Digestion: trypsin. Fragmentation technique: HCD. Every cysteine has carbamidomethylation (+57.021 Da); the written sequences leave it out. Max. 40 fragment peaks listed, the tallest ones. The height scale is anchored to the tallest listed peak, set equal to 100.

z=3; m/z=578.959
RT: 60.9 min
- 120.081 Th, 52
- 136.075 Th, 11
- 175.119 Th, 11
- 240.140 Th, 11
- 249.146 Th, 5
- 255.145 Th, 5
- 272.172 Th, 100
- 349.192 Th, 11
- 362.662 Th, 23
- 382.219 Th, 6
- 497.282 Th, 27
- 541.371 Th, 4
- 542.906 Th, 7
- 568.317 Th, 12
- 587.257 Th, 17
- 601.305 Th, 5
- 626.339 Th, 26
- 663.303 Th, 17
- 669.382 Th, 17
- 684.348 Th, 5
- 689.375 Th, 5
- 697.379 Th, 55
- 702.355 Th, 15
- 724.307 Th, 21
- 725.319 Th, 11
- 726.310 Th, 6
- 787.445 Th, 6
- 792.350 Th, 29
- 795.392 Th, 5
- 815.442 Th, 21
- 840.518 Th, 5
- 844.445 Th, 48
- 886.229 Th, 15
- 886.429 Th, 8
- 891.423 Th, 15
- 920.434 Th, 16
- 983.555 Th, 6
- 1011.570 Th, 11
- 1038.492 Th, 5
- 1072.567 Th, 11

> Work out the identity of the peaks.
175.119 y_1 +R, 272.172 y_2 +P, 663.303 y_5 +FED, 792.350 y_6 +E, 891.423 y_7 +V, 1038.492 y_8 +F, 382.219 b_4, 240.140 b_5 2+ +P, 626.339 b_6 +F, 697.379 b_7 +A, 349.192 b_7 2+, 844.445 b_8 +F, 1072.567 b_10 +VE, 255.145 y_2-NH3, 601.305 b_11-H2O 2+, 669.382 a_7, 120.081 F immonium

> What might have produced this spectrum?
{"R[+14.0157]GGPPFAFVEFEDPR": "firm, 99%"}

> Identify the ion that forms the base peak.
Peak m/z 272.172 -> y_2: the last 2 residues (PR), charge 1+.

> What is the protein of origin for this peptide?
Serine/arginine-rich splicing factor 1 (SRSF1, Q07955), residues 51 to 65.